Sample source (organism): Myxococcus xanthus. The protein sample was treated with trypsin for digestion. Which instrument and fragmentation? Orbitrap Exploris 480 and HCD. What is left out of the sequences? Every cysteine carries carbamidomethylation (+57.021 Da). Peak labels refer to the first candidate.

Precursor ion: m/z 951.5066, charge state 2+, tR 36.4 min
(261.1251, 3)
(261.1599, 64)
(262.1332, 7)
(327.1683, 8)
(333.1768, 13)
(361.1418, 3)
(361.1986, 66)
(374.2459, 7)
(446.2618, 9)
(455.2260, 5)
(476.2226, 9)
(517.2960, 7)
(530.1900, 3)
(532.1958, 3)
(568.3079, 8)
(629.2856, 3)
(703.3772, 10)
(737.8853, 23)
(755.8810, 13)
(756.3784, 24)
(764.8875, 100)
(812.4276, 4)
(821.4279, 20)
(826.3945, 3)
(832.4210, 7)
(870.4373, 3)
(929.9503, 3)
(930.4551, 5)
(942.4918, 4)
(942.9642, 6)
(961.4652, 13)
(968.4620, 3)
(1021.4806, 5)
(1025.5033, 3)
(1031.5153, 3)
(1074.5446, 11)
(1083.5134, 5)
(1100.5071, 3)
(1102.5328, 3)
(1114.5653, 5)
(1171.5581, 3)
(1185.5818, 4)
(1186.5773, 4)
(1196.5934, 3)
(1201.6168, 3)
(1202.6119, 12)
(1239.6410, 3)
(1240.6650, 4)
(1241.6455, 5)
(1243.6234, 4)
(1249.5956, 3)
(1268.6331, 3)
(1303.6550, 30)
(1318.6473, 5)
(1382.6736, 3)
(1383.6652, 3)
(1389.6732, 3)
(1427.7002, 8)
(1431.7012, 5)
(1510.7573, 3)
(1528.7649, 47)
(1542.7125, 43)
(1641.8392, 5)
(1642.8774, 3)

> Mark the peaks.
| m/z | ion |
|---|---|
| 333.18 | y3 +ADK |
| 446.26 | y4 +L |
| 517.30 | y5 +A |
| 703.38 | y6 +W |
| 832.42 | y7 +E |
| 961.47 | y8 +E |
| 1074.54 | y9 +L |
| 1202.61 | y10 +Q |
| 1303.66 | y11 +T |
| 1431.70 | y12 +Q |
| 1528.76 | y13 +P |
| 764.89 | y13²⁺ |
| 1641.84 | y14 +L |
| 821.43 | y14²⁺ |
| 261.16 | b2 +LF |
| 374.25 | b3 +L |
| 1185.58 | y10-NH3 |
| 1510.76 | y13-H2O |
| 755.88 | y13-H2O²⁺ |
| 756.38 | y13-NH3²⁺ |
| 812.43 | y14-H2O²⁺ |
| 942.49 | precursor-H2O²⁺ |
| 327.17 | PQT internal |
| 455.23 | PQTQ internal |
| 568.31 | PQTQL internal |
| 1186.58 | y10-NH3 M+1 |

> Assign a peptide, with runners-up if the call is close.
LFLPQTQLEEWALADK (confident)

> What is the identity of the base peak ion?
It is y13²⁺ at m/z 764.8875: the last 13 residues (PQTQLEEWALADK), charge 2+.